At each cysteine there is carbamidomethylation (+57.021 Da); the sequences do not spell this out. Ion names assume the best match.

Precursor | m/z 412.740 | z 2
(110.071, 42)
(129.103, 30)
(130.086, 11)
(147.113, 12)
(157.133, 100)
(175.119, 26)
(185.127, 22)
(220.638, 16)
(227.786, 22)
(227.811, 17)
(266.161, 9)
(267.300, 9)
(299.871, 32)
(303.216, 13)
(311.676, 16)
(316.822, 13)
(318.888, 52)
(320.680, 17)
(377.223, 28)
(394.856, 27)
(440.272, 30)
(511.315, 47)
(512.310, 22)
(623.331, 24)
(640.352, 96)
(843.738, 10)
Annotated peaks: 175.119 is y1, 303.216 is y2, 440.272 is y3, 511.315 is y4, 640.352 is y5, 320.680 is y5 2+, 377.223 is y6 2+, 185.127 is b2, 623.331 is y5-NH3, 311.676 is y5-H2O 2+, 157.133 is a2, 266.161 is int. HK, 110.071 is imm. H
Peptide candidates:
1. ALEAHKR (99%)
Share of listed intensity explained: 63%
Cleavages seen: 6 of 6
Protein: Serine/threonine-protein phosphatase 2A 56 kDa regulatory subunit (Ppp2r5d, Q7TNL5)
Taxon: Mus musculus
Precursor neutral mass: 823.465 Da
Stretches of unproven order: none

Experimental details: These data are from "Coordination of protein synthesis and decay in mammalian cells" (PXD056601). Species of origin: Mus musculus. The protein sample was treated with trypsin for digestion. MS2 spectra: HCD, acquired on Orbitrap Exploris 480.